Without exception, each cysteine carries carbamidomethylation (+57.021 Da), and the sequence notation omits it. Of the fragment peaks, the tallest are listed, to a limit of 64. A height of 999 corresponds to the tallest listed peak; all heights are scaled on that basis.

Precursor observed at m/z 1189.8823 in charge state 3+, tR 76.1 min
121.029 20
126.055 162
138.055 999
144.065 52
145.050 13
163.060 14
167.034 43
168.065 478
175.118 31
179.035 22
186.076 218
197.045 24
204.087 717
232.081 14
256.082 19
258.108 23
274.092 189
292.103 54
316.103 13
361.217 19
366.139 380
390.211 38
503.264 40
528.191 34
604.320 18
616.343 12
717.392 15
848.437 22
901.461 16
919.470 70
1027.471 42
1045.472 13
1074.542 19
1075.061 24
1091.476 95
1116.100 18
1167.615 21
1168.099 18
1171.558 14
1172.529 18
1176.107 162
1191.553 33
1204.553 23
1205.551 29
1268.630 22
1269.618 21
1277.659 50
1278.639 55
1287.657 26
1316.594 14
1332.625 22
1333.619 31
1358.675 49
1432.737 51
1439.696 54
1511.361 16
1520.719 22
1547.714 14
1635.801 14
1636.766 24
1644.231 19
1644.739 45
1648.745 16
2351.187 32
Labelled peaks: none
Candidate sequences: unknown

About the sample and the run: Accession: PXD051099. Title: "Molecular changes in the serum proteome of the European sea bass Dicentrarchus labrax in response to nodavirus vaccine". Sample organism: Dicentrarchus labrax. Conditions of this sample: material: blood serum. For digestion, trypsin was used. For these measurements the instrument was Orbitrap Exploris 480.